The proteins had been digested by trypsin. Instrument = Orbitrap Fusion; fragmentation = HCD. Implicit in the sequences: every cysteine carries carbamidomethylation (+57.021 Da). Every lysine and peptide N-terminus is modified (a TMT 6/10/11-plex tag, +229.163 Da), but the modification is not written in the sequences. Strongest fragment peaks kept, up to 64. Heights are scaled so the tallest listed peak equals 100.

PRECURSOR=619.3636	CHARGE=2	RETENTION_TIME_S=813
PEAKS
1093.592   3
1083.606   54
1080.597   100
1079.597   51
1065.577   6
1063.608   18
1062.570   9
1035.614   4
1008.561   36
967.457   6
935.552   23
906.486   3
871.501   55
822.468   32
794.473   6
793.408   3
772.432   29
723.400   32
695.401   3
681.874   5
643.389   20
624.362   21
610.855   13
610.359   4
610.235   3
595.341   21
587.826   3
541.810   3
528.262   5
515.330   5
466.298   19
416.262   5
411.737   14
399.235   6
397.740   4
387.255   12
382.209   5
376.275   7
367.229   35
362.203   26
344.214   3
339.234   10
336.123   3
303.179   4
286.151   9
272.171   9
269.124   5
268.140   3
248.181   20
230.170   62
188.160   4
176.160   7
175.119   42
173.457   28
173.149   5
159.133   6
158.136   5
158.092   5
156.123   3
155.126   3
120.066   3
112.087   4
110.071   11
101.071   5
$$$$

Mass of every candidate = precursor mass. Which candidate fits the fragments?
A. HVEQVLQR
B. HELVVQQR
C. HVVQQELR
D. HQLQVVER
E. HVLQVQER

A, HVEQVLQR. Matching the b and y ions to the spectrum gives 16 for A, 6 for B, 6 for C, 4 for D and 6 for E.

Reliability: confident
Peak identities:
- 101.071: Imm-Q
- 110.071: Imm-H
- 112.087: Imm-R-NH3
- 158.092: y1-NH3+
- 175.119: y1+
- 230.170: cleaved tag
- 286.151: y2-NH3+
- 303.179: y2+
- 339.234: a1+
- 362.203: b4++
- 367.229: b1+
- 399.235: y3-NH3+
- 411.737: b5++
- 416.262: y3+
- 466.298: b2+
- 515.330: y4+
- 595.341: b3+
- 610.359: precursor-H2O++
- 610.855: precursor-NH3++
- 643.389: y5+
- 695.401: a4+
- 723.400: b4+
- 772.432: y6+
- 794.473: a5+
- 822.468: b5+
- 871.501: y7+
- 935.552: b6+
- 1035.614: a7+
- 1063.608: b7+